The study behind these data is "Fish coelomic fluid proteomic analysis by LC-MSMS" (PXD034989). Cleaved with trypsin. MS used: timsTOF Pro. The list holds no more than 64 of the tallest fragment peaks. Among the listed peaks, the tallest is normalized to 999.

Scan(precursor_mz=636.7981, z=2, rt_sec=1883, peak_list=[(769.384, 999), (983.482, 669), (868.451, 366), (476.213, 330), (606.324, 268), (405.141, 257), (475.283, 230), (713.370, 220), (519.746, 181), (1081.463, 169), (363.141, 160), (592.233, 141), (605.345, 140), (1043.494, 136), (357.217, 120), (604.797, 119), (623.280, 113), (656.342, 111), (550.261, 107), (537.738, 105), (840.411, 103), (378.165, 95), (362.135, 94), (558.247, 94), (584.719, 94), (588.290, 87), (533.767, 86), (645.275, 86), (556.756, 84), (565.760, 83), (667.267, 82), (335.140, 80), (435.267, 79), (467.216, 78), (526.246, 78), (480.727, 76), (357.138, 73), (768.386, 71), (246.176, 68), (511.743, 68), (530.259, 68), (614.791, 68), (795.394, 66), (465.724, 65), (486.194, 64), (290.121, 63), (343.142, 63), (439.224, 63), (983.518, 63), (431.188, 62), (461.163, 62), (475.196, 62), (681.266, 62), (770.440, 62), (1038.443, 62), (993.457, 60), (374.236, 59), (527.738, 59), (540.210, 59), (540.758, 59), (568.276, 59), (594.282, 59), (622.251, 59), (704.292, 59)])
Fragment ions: 246.176 y2; 374.236 y3; 475.283 y4; 606.324 y5; 769.384 y6; 868.451 y7; 983.482 y8; 565.760 y9++; 405.141 b4; 667.267 b6; 556.756 y9-H2O++; 486.194 b5-H2O; 604.797 parent-CH4SO++; 362.135 internal-M[Oxidation]DV; 378.165 internal-DVY
Call: AAM[Oxidation]DVYMTQVK
Match confidence: confident
Theoretical neutral mass: 1271.5890 Da | Precursor error: -5.8 ppm | Bond coverage: 8 of 10 | Protein match: Apolipoprotein A-Ib (apoa1b, A0A8C9ZIM2) | Neutral mass: 1271.582 Da